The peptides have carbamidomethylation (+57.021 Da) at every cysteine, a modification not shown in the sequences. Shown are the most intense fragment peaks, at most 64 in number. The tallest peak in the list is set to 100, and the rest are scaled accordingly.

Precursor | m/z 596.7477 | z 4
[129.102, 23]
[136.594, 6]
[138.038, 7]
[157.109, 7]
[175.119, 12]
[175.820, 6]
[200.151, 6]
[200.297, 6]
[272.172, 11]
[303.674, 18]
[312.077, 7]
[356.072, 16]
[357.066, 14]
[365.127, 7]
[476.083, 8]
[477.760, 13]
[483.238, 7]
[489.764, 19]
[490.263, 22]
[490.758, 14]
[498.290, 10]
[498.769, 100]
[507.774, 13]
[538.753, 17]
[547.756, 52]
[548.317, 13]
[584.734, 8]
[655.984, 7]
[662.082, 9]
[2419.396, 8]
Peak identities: none made
Peptide: none found

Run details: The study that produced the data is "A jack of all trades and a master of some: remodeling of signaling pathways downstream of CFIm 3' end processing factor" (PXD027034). Species sampled: Homo sapiens. Sample details: material: cultured cells (cell line). Acquired on Q Exactive HF.